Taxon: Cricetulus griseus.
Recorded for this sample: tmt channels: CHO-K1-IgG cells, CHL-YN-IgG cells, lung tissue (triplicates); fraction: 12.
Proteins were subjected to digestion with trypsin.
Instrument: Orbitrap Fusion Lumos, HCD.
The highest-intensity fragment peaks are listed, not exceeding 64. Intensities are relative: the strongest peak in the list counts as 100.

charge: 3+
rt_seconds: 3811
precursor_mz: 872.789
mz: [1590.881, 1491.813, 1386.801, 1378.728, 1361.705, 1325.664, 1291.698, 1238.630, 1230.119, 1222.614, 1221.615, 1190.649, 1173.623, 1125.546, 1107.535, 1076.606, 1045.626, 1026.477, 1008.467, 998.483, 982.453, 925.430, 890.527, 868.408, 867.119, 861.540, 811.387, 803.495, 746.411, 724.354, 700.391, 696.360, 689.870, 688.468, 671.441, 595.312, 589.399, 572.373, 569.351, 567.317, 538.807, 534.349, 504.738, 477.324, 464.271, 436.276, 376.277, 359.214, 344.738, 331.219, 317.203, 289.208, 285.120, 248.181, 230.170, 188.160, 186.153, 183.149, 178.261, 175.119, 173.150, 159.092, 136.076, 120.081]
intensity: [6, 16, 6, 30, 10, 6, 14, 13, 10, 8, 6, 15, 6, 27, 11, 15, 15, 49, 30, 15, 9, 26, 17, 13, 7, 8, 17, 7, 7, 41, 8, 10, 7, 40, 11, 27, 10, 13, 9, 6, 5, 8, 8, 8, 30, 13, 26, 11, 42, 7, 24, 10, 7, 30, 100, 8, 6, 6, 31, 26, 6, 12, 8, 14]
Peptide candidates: {"(+229.16)-SFMESGGTVLSTNWSDVGK(+229.16)R": "very strong"}
Modified residues: a TMT 6/10/11-plex tag on the N-terminus and a TMT 6/10/11-plex tag on K19; Chemical formula: C108[13C]8H184N28[15N]2O36S; Theoretical neutral mass: 2615.3419 Da; Share of listed intensity explained: 77%; Bonds covered: 18 of 19; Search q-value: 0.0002
Peak identities: 230.170 is tag ion; 1026.477 is b8; 344.738 is y4^2; 724.354 is b4; 688.468 is y4; 1378.728 is y10; 1008.467 is b8-H2O; 464.271 is b2; 595.312 is b3; 1125.546 is b9; 925.430 is b7; 175.119 is y1; 317.203 is b1; 811.387 is b5; 890.527 is y6; 1491.813 is y11; 1190.649 is y8; 998.483 is a8; 1076.606 is y7; 1291.698 is y9; 120.081 is imm(F); 868.408 is b6; 572.373 is y3-NH3; 1238.630 is b10; 436.276 is a2; 159.092 is imm(W); 1107.535 is b9-H2O; 671.441 is y4-NH3; 289.208 is a1; 1361.705 is y10-NH3; 696.360 is a4; 589.399 is y3; 803.495 is y5; 689.870 is y10^2; 746.411 is y11^2; 867.119 is p-NH3^3; 1590.881 is y12; 1221.615 is b19^2; 1173.623 is y8-NH3; 567.317 is a3; 1325.664 is b11; 538.807 is y7^2